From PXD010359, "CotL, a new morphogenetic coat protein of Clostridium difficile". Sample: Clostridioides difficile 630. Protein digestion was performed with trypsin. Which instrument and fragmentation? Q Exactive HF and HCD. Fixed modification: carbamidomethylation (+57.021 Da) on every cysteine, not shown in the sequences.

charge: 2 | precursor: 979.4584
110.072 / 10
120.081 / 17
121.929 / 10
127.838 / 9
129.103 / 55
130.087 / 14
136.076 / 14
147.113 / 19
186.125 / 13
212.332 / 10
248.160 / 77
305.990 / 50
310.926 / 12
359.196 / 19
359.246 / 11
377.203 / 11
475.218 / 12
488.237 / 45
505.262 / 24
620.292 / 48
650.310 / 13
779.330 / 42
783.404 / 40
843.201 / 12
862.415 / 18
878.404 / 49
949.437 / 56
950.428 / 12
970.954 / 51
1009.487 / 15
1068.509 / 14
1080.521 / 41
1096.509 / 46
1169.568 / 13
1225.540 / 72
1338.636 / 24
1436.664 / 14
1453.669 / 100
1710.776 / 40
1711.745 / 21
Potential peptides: {"RNYSEEVAFEIDQETK": 0.99}
Molecular formula: C84H128N22O32 | Theoretical neutral mass: 1956.9065 Da | Explained intensity: 79% | Backbone bonds with an ion: 10 of 15 | Source protein: ATP-dependent zinc metalloprotease FtsH (ftsH2, Q181G0) | Residues: 551-566 | Taxon: Clostridioides difficile | Order not shown by the fragments: R1-E6
Marked peaks:
147.113 → y1+
248.160 → y2+
377.203 → y3+
505.262 → y4+
620.292 → y5+
862.415 → y7+
1009.487 → y8+
1080.521 → y9+
779.330 → b6+
878.404 → b7+
949.437 → b8+
475.218 → b8++
1096.509 → b9+
1225.540 → b10+
1338.636 → b11+
1453.669 → b12+
1710.776 → b14+
129.103 → y1-H2O+
130.087 → y1-NH3+
359.196 → y3-H2O+
488.237 → y4-NH3+
1068.509 → a9+
970.954 → parent-NH3++
120.081 → imm(F)
136.076 → imm(Y)